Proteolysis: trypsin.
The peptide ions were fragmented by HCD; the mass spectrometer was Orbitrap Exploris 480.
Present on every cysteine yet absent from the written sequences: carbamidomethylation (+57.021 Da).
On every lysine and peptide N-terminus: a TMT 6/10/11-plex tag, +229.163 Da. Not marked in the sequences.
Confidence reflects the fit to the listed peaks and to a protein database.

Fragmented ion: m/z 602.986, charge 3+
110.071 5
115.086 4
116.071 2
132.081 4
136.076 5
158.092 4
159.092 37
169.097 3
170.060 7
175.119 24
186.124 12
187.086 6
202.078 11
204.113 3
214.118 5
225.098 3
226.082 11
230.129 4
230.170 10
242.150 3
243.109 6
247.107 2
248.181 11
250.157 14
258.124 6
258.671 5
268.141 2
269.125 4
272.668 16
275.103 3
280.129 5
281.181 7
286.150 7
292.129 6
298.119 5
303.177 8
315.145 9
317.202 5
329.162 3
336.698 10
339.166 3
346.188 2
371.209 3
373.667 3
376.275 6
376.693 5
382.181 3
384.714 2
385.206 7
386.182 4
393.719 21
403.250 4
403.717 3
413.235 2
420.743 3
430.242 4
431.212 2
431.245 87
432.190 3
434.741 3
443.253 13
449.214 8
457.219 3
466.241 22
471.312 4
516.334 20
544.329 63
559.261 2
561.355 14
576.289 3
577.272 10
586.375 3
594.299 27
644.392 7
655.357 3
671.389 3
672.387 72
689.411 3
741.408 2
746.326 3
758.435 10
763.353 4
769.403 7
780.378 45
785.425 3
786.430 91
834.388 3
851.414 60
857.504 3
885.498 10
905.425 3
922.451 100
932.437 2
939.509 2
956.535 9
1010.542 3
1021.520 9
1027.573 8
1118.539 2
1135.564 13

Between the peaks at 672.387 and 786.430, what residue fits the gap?
Spacing 114.043 -> asparagine (N), residue mass 114.043.

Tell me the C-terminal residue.
R = arginine.

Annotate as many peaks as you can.
ion	m/z
y1	175.119
y2	303.177
y3	466.241
y4	594.299
y5	780.378
y6	851.414
y7	922.451
y8	1021.520
y9	1135.564
b1	317.202
b2	431.245
b3	544.329
b4	672.387
b5	786.430
b6	885.498
b7	956.535
b8	1027.573
y1-NH3	158.092
y2-NH3	286.150
y3-NH3	449.214
y4-H2O	576.289
y4-NH3	577.272
y5-NH3	763.353
y5-NH3 2+	382.181
y6-NH3	834.388
y7-NH3	905.425
y9-NH3	1118.539
b2-H2O	413.235
b4-NH3	655.357
b5-NH3	769.403
b7-NH3	939.509
b8-NH3	1010.542
a2	403.250
a3	516.334
a4	644.392
a5	758.435
a6	857.504
int(NV-CO)	186.124
int(NV)	214.118
int(AW-CO)	230.129
int(LQ)	242.150
int(QN)	243.109
int(AW)	258.124
int(QY)	292.129
int(WQ)	315.145
int(AAW)	329.162
int(AWQ)	386.182
int(AAWQ)	457.219
imm(Y)	136.076
imm(W)	159.092
tag ion	230.170

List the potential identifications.
SNLQNVAAWQYQR
Match probability: 99%

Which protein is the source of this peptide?
M13 family peptidase (EU348_16575, A0A411DQS2, Chryseobacterium indologenes), residues 459 to 471; the same sequence is also encoded elsewhere (other genes: 1).

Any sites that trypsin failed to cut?
No.

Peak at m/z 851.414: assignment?
You are looking at y6 at m/z 851.414, which corresponds to the last 6 residues (AWQYQR), charge 1+.